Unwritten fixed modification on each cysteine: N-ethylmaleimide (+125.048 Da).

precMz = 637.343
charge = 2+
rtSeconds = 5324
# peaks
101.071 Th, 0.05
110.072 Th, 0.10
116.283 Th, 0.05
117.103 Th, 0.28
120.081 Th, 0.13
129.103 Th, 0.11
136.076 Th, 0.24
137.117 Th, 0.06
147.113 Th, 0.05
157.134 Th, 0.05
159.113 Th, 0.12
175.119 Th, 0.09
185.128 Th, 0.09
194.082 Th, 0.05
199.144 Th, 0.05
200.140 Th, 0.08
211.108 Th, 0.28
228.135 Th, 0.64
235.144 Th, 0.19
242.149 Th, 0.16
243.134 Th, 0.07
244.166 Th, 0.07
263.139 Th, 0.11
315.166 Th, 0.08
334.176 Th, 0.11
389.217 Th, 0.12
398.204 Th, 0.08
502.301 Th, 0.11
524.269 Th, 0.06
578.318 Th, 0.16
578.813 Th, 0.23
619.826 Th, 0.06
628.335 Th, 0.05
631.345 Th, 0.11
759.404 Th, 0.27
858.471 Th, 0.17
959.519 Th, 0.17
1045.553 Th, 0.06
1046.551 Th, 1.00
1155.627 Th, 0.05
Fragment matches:
1046.551,y_9
228.135,b_2
211.108,b_2-NH3
759.404,y_6
959.519,y_8
858.471,y_7
242.149,y_2
120.081,imm(F)
389.217,y_3
502.301,y_4
631.345,y_5
185.128,y_1
315.166,b_3
200.140,a_2
398.204,b_4-H2O
243.134,internal EL
101.071,imm(Q)
628.335,prec-H2O++
Call: VQSTVQELFGR[Label:13C(6)15N(4)]
Certainty: 99%
PTMs: a heavy SILAC label on R11
Monoisotopic mass: 1272.6702 Da
Explained intensity: 61%
Cleavages seen: 9 of 10
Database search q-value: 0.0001
Organism: Drosophila melanogaster
Precursor neutral mass: 1272.671 Da

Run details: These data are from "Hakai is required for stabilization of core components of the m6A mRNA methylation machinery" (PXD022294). The origin of the sample is Drosophila melanogaster. Sample conditions: strain: S2R+; material: cells; silac mix: Hakai knockdown (heavy) vs lacZ control knockdown (light), forward. The protease here was trypsin. Acquired on Q Exactive Plus with HCD.